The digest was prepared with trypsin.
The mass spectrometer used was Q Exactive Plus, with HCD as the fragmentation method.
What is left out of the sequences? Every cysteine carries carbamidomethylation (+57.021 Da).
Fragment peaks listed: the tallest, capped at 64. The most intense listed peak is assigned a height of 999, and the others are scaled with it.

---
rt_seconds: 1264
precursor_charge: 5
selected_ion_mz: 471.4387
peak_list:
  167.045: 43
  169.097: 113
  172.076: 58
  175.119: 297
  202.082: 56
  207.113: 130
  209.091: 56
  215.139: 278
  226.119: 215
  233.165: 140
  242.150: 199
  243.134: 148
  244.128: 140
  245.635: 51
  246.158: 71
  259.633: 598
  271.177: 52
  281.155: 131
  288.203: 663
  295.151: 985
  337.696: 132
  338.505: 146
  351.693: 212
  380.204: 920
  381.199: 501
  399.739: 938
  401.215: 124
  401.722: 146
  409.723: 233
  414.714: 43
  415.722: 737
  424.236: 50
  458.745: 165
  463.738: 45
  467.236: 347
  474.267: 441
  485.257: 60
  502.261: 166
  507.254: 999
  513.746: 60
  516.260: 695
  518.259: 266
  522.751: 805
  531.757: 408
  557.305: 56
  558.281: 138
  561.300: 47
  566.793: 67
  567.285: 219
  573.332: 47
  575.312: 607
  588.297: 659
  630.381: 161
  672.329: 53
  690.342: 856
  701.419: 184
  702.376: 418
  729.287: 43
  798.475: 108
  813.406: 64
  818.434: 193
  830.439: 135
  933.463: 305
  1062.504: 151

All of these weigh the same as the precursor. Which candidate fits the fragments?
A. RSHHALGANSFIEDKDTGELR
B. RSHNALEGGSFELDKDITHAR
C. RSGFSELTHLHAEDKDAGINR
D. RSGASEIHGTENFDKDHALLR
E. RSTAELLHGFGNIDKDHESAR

Choice A, RSHHALGANSFIEDKDTGELR. b and y ions that find a matching peak: 22 for A, 3 for B, 1 for C, 2 for D and 2 for E.

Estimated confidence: confident, 99%
Assignments:
y1	175.119
internal-NS	202.082
internal-IE-CO	215.139
internal-ALG	242.150
internal-IE	243.134
internal-DK	244.128
b4²⁺	259.633
y2-NH3	271.177
y2	288.203
b5²⁺	295.151
b6²⁺	351.693
b7²⁺	380.204
b3	381.199
y7²⁺	409.723
b8²⁺	415.722
b9-H2O²⁺	463.738
y8²⁺	467.236
y4	474.267
b10-H2O²⁺	507.254
b10²⁺	516.260
b4	518.259
y9-H2O²⁺	522.751
y9²⁺	531.757
y5-H2O	557.305
y5	575.312
y10²⁺	588.297
y6-H2O	672.329
y6	690.342
b6	702.376
b8-NH3	813.406
y7	818.434
b8	830.439
y8	933.463
y9	1062.504